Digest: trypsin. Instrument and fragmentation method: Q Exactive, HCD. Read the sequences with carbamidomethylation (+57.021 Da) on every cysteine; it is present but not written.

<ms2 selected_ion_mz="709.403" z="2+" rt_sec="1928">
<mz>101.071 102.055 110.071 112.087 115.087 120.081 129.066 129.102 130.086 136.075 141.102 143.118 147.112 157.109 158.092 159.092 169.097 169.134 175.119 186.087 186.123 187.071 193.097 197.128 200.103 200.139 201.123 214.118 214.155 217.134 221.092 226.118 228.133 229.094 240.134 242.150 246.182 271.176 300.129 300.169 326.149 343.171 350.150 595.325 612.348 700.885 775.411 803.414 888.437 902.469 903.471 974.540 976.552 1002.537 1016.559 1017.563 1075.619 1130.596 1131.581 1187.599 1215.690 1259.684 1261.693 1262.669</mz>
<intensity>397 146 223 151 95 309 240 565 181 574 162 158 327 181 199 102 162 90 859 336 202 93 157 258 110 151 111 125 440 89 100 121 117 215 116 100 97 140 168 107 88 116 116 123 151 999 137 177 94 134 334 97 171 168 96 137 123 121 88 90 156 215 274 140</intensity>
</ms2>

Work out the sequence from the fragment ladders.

With a charge of 2+, the precursor at m/z 709.403 amounts to 1416.791 Da as a neutral molecule.

Reading the y ions from the C-terminus, with water plus a proton (19.018) as the start:
y1 175.119: +156.101 = R
y ion 976.552: +801.433 = an open gap
y ion 1075.619: +99.067 = V
y ion 1261.693: +186.074 = a mass that would fit W, or A + D, or E + G
The last y ion falls 156.11 short of MH+, which corresponds to R

b series read N-terminus first; origin at a proton (1.007):
b ion 343.171: +342.164 = a mass that would fit R + W
b ion 612.348: +269.177 = a mass that would fit L/I + R
b ion 775.411: +163.063 = Y
b ion 903.471: +128.060 = Q
b ion 1002.537: +99.066 = V
b ion 1130.596: +128.059 = Q
Delta mass, final b ion to full peptide (MH+ minus water): 269.19 = a mass that would fit L/I + R

Between the cleavages of b 612.348 and y 976.552, by the precursor mass: 170.09 = a mass that would fit A + V, or G + L/I
Between the cleavages of b 1130.596 and y 175.119, by the precursor mass: 113.09 = L/I

That gives R[gap 186.074]V[gap 170.09]YQVQLR; these steps do not settle the rest. L = Leu or Ile.

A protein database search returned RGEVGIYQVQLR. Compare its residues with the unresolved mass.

Gap 186.074 -> GE (186.064)
Gap 170.09 -> GI (170.106)
Whole peptide: calculated 1416.784 Da, measured 1416.791.

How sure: probable
Explained peaks: 101.071 (immonium Q), 102.055 (immonium E), 112.087 (immonium R-NH3), 136.075 (immonium Y), 157.109 (y1-H2O), 158.092 (y1-NH3), 175.119 (y1), 271.176 (y2-NH3), 326.149 (b3-NH3), 343.171 (b3), 595.325 (b6-NH3), 612.348 (b6), 700.885 (parent-NH3^2), 775.411 (b7), 903.471 (b8), 974.540 (a9), 976.552 (y8), 1002.537 (b9), 1075.619 (y9), 1130.596 (b10), 1261.693 (y11)